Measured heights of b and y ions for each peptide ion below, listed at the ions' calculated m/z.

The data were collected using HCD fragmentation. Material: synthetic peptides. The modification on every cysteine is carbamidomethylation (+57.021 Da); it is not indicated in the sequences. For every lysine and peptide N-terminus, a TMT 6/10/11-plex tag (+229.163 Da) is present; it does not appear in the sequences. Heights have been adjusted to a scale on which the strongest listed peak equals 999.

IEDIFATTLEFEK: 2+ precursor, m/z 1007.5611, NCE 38
343.254 270 b1 | 376.276 460 y1 | 472.297 190 b2 | 505.318 160 y2 | 587.324 999 b3 |
652.387 240 y3 | 700.408 280 b4 | 781.429 110 y4 | 847.476 210 b5 | 894.513 70 y5 |
918.513 130 b6 | 995.561 70 y6 | 1019.561 60 b7 | 1096.609 80 y7 | 1120.609 30 b8 |
1167.646 80 y8 | 1233.693 10 b9 | 1314.714 70 y9 | 1362.735 50 b10 | 1427.798 50 y10 |
1509.804 10 b11 | 1542.825 10 y11 | 1638.846 10 b12 | 1671.868 20 y12

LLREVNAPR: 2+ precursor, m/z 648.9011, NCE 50
175.119 999 y1 | 229.130 82 y4(2+) | 272.172 398 y2 | 343.209 133 y3 | 343.254 979 b1 |
371.245 112 b4(2+) | 456.338 479 b2 | 457.252 102 y4 | 477.800 112 b6(2+) | 556.320 214 y5 |
612.439 92 b3 | 685.363 102 y6 | 741.482 51 b4 | 954.593 143 b6

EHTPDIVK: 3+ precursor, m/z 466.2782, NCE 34
238.176 10 y2(2+) | 248.639 180 b2(2+) | 294.718 10 y3(2+) | 299.163 250 b3(2+) | 347.690 20 b4(2+) |
359.213 160 b1 | 376.276 879 y1 | 400.758 260 y5(2+) | 405.203 579 b5(2+) | 451.281 40 y6(2+) |
461.745 90 b6(2+) | 475.344 999 y2 | 496.272 490 b2 | 511.279 20 b7(2+) | 588.428 400 y3 |
597.319 400 b3 | 703.455 290 y4 | 800.508 200 y5 | 809.399 90 b5 | 922.483 20 b6

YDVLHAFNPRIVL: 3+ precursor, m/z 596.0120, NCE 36
132.102 30 y1 | 231.170 20 y2 | 393.234 30 b1 | 429.240 480 b5(2+) | 464.758 190 b6(2+) |
500.355 10 y4 | 508.260 450 b2 | 533.811 180 y9(2+) | 538.292 30 b7(2+) | 595.314 70 b8(2+) |
597.408 250 y5 | 607.329 599 b3 | 711.451 200 y6 | 720.413 999 b4 | 721.891 20 b10(2+) |
778.433 20 b11(2+) | 857.472 20 b5 | 858.520 430 y7 | 929.557 519 y8 | 1066.616 90 y9

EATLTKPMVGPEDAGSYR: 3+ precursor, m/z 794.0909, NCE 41
175.119 300 y1 | 338.182 60 y2 | 359.213 360 b1 | 430.250 220 b2 | 482.236 50 y4 |
531.298 290 b3 | 551.847 380 b6(2+) | 553.273 999 y5 | 600.374 60 b7(2+) | 644.382 240 b4 |
665.894 210 b8(2+) | 668.300 110 y6 | 715.428 120 b9(2+) | 743.939 80 b10(2+) | 745.429 170 b5 |
894.395 60 y8 | 914.500 100 b13(2+) | 951.417 230 y9 | 1050.485 100 y10 | 1278.578 270 y12

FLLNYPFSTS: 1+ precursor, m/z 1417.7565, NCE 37
377.239 799 b1 | 490.323 909 b2 | 538.251 40 y5 | 603.407 679 b3 | 701.314 10 y6 |
717.450 999 b4 | 880.513 150 b5 | 1124.634 10 b7